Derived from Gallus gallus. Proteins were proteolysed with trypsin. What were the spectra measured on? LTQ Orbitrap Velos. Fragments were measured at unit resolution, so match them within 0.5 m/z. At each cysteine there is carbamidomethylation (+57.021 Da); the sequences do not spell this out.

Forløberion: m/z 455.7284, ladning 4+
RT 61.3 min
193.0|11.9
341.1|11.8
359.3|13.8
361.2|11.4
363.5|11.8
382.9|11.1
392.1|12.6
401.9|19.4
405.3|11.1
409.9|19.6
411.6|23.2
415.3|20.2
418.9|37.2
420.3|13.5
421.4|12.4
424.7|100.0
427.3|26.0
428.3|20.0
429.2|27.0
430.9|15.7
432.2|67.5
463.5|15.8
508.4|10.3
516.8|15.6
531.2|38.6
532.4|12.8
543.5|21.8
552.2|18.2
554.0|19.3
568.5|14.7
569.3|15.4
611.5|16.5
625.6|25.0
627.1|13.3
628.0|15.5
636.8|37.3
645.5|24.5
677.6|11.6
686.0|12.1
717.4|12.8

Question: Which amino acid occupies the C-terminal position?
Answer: Arginine, written R.

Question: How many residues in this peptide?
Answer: It has 16 residues.

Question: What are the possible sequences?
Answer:
1. KIVSDGNGM(ox)NAWVAWR - 0.99

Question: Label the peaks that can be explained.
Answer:
- 361.2: y2 +WR
- 432.2: y3 +A
- 531.2: y4 +V
- 717.4: y5 +W
- 359.3: y5 2+
- 554.0: y9 2+
- 341.1: b3 +KIV
- 552.2: b11 2+
- 645.5: b12 2+ +W
- 532.4: y4 isotope

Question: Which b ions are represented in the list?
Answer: b3, b11 and b12.